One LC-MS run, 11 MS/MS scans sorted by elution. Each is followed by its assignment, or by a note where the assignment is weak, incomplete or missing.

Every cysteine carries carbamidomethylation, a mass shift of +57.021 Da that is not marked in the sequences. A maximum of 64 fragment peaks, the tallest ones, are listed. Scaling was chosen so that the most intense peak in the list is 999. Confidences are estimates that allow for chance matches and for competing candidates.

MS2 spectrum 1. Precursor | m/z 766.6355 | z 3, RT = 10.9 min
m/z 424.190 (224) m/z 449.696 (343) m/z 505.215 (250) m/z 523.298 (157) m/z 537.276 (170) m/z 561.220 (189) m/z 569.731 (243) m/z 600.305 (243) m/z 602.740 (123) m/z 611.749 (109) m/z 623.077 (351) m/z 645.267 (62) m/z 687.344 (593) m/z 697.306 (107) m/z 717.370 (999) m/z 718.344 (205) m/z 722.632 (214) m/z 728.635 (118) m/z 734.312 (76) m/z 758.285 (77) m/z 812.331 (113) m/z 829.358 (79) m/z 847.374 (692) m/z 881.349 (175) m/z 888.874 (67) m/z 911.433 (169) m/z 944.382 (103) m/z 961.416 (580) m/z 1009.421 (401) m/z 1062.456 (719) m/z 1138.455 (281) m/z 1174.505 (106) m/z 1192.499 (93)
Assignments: 600.305 -> y6; 687.344 -> y7 +S; 847.374 -> y8 +C; 961.416 -> y9 +N; 1062.456 -> y10 +T; 424.190 -> b5; 537.276 -> b6 +L; 697.306 -> b7 +C; 812.331 -> b8 +D; 829.358 -> y8-18; 944.382 -> y9-17; 888.874 -> y16-98(2+); 881.349 -> b9-98; 1009.421 -> b10-98; 505.215 -> b10-98(2+); 1138.455 -> b11-98; 569.731 -> b11-98(2+)
Peptide candidates:
1. SGAAHLCDS[Phospho]QETNCSTAGHSK - 0.99
Mods: phosphorylation on S9
Molecular formula: C85H137N30O39PS2
Cleavages seen: 9 of 20
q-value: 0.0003
Taxon: Homo sapiens
Order taken from the database: S1-H5, S9-E11, T16-K21

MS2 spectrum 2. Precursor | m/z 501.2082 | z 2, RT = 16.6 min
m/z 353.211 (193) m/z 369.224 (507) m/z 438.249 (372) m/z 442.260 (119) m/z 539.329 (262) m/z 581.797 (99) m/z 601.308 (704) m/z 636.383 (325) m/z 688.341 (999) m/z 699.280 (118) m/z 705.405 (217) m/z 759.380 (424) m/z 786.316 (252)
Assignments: 369.224 -> y3 +PPR; 699.280 -> y5 +YS[Phospho]; 786.316 -> y6 +S; 438.249 -> y4-98; 601.308 -> y5-98; 688.341 -> y6-98; 759.380 -> y7-98
Peptide candidates:
1. GSASYS[Phospho]PPR - 0.99
Mods: phosphorylation on S6
Molecular formula: C39H61N12O17P
Cleavages seen: 3 of 8
Taxon: Homo sapiens
Order taken from the database: G1-A3, Y5-S6, P7-R9

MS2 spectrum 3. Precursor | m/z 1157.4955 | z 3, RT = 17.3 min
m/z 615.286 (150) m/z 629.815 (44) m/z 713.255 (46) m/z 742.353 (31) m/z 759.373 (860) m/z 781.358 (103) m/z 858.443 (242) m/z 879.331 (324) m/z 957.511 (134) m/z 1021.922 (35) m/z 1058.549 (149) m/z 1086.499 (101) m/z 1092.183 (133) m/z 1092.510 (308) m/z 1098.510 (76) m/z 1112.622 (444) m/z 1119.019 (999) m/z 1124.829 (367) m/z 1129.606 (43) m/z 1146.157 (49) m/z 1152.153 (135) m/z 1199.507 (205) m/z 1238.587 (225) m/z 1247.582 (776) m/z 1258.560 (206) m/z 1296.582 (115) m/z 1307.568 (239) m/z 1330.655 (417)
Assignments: 759.373 -> y7; 858.443 -> y8 +V; 957.511 -> y9 +V; 1058.549 -> y10 +T; 1129.606 -> y11 +A; 1330.655 -> y13 +SN; 1247.582 -> y25(2+); 713.255 -> b6; 742.353 -> y7-17; 1238.587 -> y25-18(2+); 615.286 -> b6-98; 879.331 -> b8-98; 1021.922 -> b20-98(2+); 1307.568 -> b26-98(2+); 1124.829 -> precursor-98(3+)
Peptide candidates:
1. SSSQRS[Phospho]PS[Phospho]PGPNHTSNSSNASNATVVPQNSSAR - 0.55
2. SS[Phospho]SQRSPS[Phospho]PGPNHTSNSSNASNATVVPQNSSAR - 0.10
3. SSS[Phospho]QRSPS[Phospho]PGPNHTSNSSNASNATVVPQNSSAR - 0.10
4. S[Phospho]SSQRSPS[Phospho]PGPNHTSNSSNASNATVVPQNSSAR - 0.10
5. none of these - 0.15
These differ only in where the modification sits.

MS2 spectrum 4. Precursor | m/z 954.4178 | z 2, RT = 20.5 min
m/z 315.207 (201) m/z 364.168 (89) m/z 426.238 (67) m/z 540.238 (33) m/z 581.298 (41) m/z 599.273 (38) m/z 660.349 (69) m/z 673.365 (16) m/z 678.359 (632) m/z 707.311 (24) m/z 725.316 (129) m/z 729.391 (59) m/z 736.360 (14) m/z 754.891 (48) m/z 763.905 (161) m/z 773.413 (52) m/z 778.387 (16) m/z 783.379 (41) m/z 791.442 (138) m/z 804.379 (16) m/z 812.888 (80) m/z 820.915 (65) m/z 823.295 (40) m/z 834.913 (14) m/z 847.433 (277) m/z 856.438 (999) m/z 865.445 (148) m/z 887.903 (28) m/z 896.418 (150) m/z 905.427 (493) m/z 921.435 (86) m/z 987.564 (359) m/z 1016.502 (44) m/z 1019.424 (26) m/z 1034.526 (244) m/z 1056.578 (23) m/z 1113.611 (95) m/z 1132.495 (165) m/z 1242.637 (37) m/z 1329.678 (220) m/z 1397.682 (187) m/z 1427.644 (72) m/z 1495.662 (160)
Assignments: 315.207 -> y3 +PAK; 581.298 -> y5 +HE; 678.359 -> y6 +P; 791.442 -> y7 +L; 987.564 -> y9 +PV; 1427.644 -> y13; 778.387 -> y14(2+) +K; 426.238 -> y4-18; 660.349 -> y6-18; 1056.578 -> y10-98; 1113.611 -> y11-98; 1242.637 -> y12-98; 1329.678 -> y13-98; 729.391 -> y14-98(2+); 812.888 -> y15-98(2+); 599.273 -> b6-98; 823.295 -> b8-98; 1019.424 -> b10-98; 1132.495 -> b11-98; 1495.662 -> b14-98; 905.427 -> precursor-98(2+); 673.365 -> PVLPHE internal
Peptide candidates:
1. ANS[Phospho]KSEGS[Phospho]PVLPHEPAK - 0.98
Mods: phosphorylation on S3 and phosphorylation on S8
Molecular formula: C75H124N22O32P2
Cleavages seen: 7 of 16
Taxon: Homo sapiens
Order taken from the database: A1-S3, S5-S8, P9-V10, H13-E14, P15-K17

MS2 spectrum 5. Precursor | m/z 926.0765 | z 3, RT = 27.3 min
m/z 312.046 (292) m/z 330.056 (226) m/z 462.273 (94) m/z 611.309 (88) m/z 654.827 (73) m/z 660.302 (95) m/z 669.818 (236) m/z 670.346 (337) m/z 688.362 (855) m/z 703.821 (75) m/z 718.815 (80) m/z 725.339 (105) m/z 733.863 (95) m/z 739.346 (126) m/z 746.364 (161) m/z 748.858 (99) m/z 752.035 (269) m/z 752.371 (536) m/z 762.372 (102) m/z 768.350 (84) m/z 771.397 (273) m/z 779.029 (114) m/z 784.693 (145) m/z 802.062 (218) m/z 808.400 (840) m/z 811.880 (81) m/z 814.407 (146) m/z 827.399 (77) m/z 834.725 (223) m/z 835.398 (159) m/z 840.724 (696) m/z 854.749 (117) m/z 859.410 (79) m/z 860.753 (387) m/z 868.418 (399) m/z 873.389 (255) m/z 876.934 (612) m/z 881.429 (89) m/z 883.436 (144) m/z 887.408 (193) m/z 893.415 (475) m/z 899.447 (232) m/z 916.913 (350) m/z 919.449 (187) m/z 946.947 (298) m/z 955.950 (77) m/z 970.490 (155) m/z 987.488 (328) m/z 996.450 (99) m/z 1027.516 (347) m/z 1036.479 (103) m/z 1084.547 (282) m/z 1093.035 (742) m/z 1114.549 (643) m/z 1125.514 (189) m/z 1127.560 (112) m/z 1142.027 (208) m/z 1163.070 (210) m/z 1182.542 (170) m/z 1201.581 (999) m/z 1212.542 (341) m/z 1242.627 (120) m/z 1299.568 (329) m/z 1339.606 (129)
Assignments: 462.273 -> y4; 688.362 -> y6 +PE; 1125.514 -> y10; 1212.542 -> y11 +S; 1299.568 -> y12 +S; 718.815 -> y13(2+) +H; 1036.479 -> y20(2+); 1142.027 -> y22(2+) +PN; 873.389 -> y25(3+) +PAS[Phospho]; 1182.542 -> b12; 739.346 -> b15(2+) +SAH; 670.346 -> y6-18; 771.397 -> y7-98; 899.447 -> y8-98; 970.490 -> y9-98; 1027.516 -> y10-98; 1114.549 -> y11-98; 1201.581 -> y12-98; 669.818 -> y13-98(2+); 748.858 -> y15-98(2+); 883.436 -> y18-98(2+); 987.488 -> y20-98(2+); 1093.035 -> y22-98(2+); 1084.547 -> b12-98; 1242.627 -> b14-98; 733.863 -> b16-98(2+); 893.415 -> precursor-98(3+)
Peptide candidates:
1. SAPAS[Phospho]PNHAGVLSAHSSGAQT[Phospho]PESLSR - 0.75
2. S[Phospho]APASPNHAGVLSAHSSGAQT[Phospho]PESLSR - 0.25
These differ only in where the modification sits.
Taxon: Homo sapiens

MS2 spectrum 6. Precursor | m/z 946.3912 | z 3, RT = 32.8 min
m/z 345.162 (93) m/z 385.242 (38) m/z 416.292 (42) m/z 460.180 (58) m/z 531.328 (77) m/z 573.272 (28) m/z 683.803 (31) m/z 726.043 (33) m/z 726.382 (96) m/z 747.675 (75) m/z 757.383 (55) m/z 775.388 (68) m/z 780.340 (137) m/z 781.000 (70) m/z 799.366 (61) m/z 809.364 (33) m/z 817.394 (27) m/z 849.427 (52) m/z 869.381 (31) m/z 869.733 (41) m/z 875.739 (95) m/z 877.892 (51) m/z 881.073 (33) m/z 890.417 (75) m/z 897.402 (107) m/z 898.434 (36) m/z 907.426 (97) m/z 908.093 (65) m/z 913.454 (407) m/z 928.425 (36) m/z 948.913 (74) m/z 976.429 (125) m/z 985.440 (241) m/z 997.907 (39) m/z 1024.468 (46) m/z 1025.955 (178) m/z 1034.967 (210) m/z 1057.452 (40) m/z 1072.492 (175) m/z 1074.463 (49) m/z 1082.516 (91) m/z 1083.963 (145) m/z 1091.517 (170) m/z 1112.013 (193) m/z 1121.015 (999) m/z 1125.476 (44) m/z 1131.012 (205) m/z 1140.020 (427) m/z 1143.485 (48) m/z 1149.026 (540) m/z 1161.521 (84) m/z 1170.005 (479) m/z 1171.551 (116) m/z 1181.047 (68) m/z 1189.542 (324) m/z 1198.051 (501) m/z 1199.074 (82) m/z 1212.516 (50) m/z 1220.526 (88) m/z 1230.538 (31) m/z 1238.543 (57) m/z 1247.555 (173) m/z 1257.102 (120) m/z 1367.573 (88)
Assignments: 416.292 -> y3 +RLK; 531.328 -> y4 +D; 775.388 -> y6 +ED; 890.417 -> y7 +D; 345.162 -> b3 +NMV; 460.180 -> b4 +D; 573.272 -> b5 +L; 1024.468 -> b9; 1161.521 -> b10 +H; 757.383 -> y6-18; 1074.463 -> y9-98; 1083.963 -> y18-98(2+); 1247.555 -> y21-98(2+)
Peptide candidates:
1. NMVDLVNTHHLHSS[Phospho]S[Phospho]DDEDDRLK - 0.30
2. NMVDLVNTHHLHS[Phospho]SS[Phospho]DDEDDRLK - 0.25
3. NMVDLVNTHHLHS[Phospho]S[Phospho]SDDEDDRLK - 0.15
4. NMVDLVNT[Phospho]HHLHSSS[Phospho]DDEDDRLK - 0.05
5. none of these - 0.25
These differ only in where the modification sits.

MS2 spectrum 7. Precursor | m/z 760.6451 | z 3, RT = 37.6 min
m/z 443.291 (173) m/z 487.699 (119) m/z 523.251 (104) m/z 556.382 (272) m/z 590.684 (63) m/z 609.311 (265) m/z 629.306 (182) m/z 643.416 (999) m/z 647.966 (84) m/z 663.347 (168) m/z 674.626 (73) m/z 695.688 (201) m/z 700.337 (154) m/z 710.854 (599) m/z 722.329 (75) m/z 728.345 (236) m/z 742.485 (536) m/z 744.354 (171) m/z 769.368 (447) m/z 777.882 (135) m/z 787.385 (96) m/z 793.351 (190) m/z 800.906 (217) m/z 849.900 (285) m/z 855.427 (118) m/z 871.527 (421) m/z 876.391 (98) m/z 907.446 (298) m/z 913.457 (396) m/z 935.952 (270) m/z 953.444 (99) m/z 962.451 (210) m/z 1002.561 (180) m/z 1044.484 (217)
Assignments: 556.382 -> y5; 643.416 -> y6 +S; 742.485 -> y7 +V; 871.527 -> y8 +E; 1002.561 -> y9 +M; 935.952 -> y18-98(2+)
Peptide candidates:
1. SGS[Phospho]PSDNS[Phospho]GAEEMEVSLAKPK - 0.40
2. SGS[Phospho]PS[Phospho]DNSGAEEMEVSLAKPK - 0.35
3. S[Phospho]GSPSDNS[Phospho]GAEEMEVSLAKPK - 0.05
4. S[Phospho]GSPS[Phospho]DNSGAEEMEVSLAKPK - 0.05
5. none of these - 0.15
These differ only in where the modification sits.
Taxon: Homo sapiens

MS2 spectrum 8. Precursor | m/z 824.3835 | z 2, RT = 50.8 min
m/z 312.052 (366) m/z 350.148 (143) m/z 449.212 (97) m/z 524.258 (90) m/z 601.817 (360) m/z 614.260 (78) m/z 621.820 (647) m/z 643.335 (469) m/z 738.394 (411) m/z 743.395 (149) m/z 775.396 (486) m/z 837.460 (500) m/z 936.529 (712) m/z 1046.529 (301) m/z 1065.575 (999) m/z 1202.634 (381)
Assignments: 524.258 -> y3 +WYR; 738.394 -> y5 +TL; 837.460 -> y6 +V; 936.529 -> y7 +V; 1065.575 -> y8 +E; 1202.634 -> y9 +H; 601.817 -> y9(2+); 643.335 -> y10-18(2+); 614.260 -> b5-98; 775.396 -> precursor-98(2+); 350.148 -> WY internal
Peptide candidates:
1. T[Phospho]YTHEVVTLWYR - 0.50
2. TYT[Phospho]HEVVTLWYR - 0.45
These differ only in where the modification sits.

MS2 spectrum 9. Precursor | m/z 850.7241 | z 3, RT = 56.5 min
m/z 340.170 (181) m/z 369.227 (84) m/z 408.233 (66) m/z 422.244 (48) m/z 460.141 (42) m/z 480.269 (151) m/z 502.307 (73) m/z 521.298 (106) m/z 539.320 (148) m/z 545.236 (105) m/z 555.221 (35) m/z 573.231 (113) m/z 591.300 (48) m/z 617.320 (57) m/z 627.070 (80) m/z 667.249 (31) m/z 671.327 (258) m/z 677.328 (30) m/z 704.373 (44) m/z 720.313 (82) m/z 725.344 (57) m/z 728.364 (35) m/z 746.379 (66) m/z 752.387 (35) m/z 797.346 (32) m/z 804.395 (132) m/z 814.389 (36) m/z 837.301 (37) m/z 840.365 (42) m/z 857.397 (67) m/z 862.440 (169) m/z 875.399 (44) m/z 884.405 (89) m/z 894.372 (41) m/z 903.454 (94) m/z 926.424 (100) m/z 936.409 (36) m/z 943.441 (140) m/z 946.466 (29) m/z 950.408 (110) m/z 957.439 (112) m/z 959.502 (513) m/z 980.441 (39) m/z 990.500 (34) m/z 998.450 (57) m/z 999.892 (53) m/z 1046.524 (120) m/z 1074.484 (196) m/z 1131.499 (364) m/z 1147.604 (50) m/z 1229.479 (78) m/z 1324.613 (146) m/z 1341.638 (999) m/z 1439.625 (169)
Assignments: 502.307 -> y4; 617.320 -> y5 +D; 746.379 -> y6 +E; 1229.479 -> y10; 1439.625 -> y12 +PL; 720.313 -> y12(2+); 539.320 -> b6; 998.450 -> b10; 728.364 -> y6-18; 857.397 -> y7-17; 943.441 -> y8-98; 1074.484 -> y9-98; 1131.499 -> y10-98; 1341.638 -> y12-98; 671.327 -> y12-98(2+); 957.439 -> y17-98(2+); 521.298 -> b6-18; 980.441 -> b10-18; 573.231 -> PDSCL internal
Peptide candidates:
1. VGAPTIPDSCLPLGMS[Phospho]QEDNQLK - 0.90
Mods: phosphorylation on S16
Molecular formula: C104H173N28O40PS2
Cleavages seen: 7 of 22
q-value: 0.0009
Taxon: Homo sapiens
Order taken from the database: V1-I6, P7-C10, P12-L13, G14-Q17, N20-K23

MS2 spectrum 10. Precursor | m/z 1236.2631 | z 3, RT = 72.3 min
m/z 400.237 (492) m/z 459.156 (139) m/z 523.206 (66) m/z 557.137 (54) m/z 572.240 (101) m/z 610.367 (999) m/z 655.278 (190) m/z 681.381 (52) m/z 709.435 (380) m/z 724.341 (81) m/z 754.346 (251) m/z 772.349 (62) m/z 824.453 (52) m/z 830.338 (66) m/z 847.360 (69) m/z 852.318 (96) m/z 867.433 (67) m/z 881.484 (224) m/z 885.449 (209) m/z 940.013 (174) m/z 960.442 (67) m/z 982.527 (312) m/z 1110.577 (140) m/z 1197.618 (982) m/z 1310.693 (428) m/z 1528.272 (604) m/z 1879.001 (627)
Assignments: 400.237 -> y4; 610.367 -> y6 +PL; 709.435 -> y7 +V; 824.453 -> y8 +D; 881.484 -> y9 +G; 982.527 -> y10 +T; 1110.577 -> y11 +Q; 1197.618 -> y12 +S; 1310.693 -> y13 +L; 557.137 -> b4; 459.156 -> b4-98; 572.240 -> b5-98; 772.349 -> b7-98; 852.318 -> b7-18; 885.449 -> b8-98
Peptide candidates:
1. S[Phospho]MEELTVIQCTSQELPAQTGLLSQTGDVPLPAGR - 0.80
2. SMEELT[Phospho]VIQCTSQELPAQTGLLSQTGDVPLPAGR - 0.05
3. none of these - 0.15
These differ only in where the modification sits.
Taxon: Homo sapiens

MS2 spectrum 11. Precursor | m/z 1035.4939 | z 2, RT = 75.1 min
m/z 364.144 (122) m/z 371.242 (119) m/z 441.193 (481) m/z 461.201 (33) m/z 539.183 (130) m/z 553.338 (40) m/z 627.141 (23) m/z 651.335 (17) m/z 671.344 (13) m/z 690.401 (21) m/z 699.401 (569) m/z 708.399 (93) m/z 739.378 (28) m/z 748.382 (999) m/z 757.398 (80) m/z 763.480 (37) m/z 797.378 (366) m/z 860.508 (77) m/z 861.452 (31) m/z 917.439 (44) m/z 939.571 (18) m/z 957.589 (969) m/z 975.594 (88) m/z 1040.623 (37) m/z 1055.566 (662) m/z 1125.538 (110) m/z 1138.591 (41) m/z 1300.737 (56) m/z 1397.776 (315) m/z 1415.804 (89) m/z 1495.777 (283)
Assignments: 371.242 -> y3 +PVR; 651.335 -> y5 +LS[Phospho]; 861.452 -> y7 +PI; 1055.566 -> y9 +PP; 797.378 -> y13(2+); 364.144 -> b3 +SFE; 671.344 -> b6 +LPP; 553.338 -> y5-98; 763.480 -> y7-98; 957.589 -> y9-98; 1138.591 -> y10-98; 1495.777 -> y13-98; 748.382 -> y13-98(2+); 917.439 -> b8-98
Peptide candidates:
1. SFELPPYT[Phospho]PPPILS[Phospho]PVR - 0.99
Mods: phosphorylation on T8 and phosphorylation on S14
Molecular formula: C92H142N20O30P2
Cleavages seen: 7 of 16
Taxon: Homo sapiens
Order taken from the database: S1-E3, Y7-T8, P11-I12, L13-S14, P15-R17

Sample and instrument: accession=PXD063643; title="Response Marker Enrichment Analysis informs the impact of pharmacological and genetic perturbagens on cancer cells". Species sampled: Homo sapiens. Conditions of this sample: strain: P31/FUJ; material: acute myeloid leukaemia cell line cells; health: acute myeloid leukaemia; treatment: cytarabine; dose: 2 µM; time: 2 h; extract: phosphopeptide enrichment (TiO2). Protease for the digest: trypsin. Measured on Q Exactive.